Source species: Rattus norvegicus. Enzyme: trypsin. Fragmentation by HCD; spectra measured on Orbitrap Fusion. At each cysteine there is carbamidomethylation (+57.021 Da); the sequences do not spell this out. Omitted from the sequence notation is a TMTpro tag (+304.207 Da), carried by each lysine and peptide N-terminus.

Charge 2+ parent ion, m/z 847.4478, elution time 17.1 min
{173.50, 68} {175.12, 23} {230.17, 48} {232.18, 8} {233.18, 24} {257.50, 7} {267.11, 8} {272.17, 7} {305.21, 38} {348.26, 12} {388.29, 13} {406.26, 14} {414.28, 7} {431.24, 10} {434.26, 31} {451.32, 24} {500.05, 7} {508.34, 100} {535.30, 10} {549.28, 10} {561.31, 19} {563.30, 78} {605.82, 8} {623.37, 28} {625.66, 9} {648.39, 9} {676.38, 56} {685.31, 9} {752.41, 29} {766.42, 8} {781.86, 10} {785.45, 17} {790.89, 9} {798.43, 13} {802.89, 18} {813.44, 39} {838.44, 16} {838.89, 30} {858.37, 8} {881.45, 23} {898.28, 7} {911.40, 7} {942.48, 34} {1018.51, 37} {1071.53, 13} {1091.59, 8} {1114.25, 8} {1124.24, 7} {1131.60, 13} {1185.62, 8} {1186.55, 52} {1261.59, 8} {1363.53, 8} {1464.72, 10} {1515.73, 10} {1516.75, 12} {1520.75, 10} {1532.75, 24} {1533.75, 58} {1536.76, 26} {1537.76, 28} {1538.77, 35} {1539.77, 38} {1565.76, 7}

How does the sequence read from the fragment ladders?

The neutral mass is 1692.881 Da for the 2+ precursor at m/z 847.4478.

We read the y series from the C-terminus, starting from water plus a proton (19.018):
y1 451.32: +432.30 = K(+304.21)
y2 508.34: +57.02 = G
y3 623.37: +115.03 = D
y4 752.41: +129.04 = E
y5 881.45: +129.04 = E
y6 1018.51: +137.06 = H
y7 1131.60: +113.09 = L/I
From the last y ion to the whole peptide (MH+): 562.29 = a mass that would fit E + E, after taking off the terminal +304.21

In the b series, reading runs from the N-terminus and begins at a proton (1.007):
b1 434.26: +433.25 = E with the terminal +304.21
b2 563.30: +129.04 = E
b3 676.38: +113.08 = L/I
b4 813.44: +137.06 = H
b5 942.48: +129.04 = E
b6 1071.53: +129.05 = E
b7 1186.55: +115.02 = D
From: last b ion; to: whole peptide (MH+ - H2O); difference: 489.33 = a gap, perhaps G + K(+304.21)

Peptide matched to the spectrum: EELHEEDGK, computed mass 1692.882 Da. The mass differences alone cannot distinguish L from I.

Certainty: 0.99
Fragment ions: y(1) 451.32 | y(2) 508.34 | y(3) 623.37 | y(4) 752.41 | y(5) 881.45 | y(6) 1018.51 | y(7) 1131.60 | b(1) 434.26 | b(2) 563.30 | b(3) 676.38 | b(4) 813.44 | b(5) 942.48 | b(6) 1071.53 | b(7) 1186.55 | a(1) 406.26 | a(2) 535.30 | a(3) 648.39 | a(4) 785.45 | prec-H2O²⁺ 838.44 | int(HE) 267.11 | cleaved tag 305.21